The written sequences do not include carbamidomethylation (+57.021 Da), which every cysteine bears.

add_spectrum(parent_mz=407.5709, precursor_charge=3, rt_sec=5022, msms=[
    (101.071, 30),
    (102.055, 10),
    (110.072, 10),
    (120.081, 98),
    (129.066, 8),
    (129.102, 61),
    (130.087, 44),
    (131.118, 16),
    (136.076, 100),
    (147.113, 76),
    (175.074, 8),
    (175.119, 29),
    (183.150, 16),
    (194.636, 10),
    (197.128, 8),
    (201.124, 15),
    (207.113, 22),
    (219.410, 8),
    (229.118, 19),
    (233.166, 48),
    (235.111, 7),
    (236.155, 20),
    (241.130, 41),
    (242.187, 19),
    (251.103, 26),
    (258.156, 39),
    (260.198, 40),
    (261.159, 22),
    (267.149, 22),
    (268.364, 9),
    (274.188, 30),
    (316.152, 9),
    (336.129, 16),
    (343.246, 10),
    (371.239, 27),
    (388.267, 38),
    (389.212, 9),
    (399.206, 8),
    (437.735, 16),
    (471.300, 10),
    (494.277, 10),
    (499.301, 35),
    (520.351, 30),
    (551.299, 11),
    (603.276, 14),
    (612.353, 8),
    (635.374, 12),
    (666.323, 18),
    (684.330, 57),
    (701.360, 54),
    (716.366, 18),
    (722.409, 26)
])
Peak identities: 120.08 is Imm-F | 147.11 is y1+ | 129.10 is y1-H2O+ | 684.33 is b6-NH3+ | 701.36 is b6+ | 233.17 is internal IF-CO | 130.09 is y1-NH3+ | 241.13 is b2-NH3+ | 260.20 is y2+ | 258.16 is b2+ | 499.30 is b4+ | 101.07 is Imm-Q | 520.35 is y4+ | 371.24 is b3+ | 722.41 is y6+ | 261.16 is internal IF | 242.19 is y2-H2O+ | 229.12 is internal DI | 201.12 is internal DI-CO | 635.37 is y5+ | 343.25 is a3+ | 316.15 is internal SDI
Best match: TRLQSDIFLK
Probability: 99%
Mods: none | Elemental formula: C55H93N15O16 | Theoretical neutral mass: 1219.6925 Da | Precursor error: -1.3 ppm | Cleavages seen: 7 of 9 | Protein: Mitochondrial pyrimidine nucleotide transporter RIM2 (RIM2, P38127) | Protein positions: 78-87 | Precursor neutral mass: 1219.691 Da | Residues whose order the peaks leave open: T1-R2, I7-F8

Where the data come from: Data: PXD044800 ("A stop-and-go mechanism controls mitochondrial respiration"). Sample: Saccharomyces cerevisiae. Sample details: material: mitochondria. Digestion of the proteins employed trypsin. Measured on Orbitrap Exploris 480.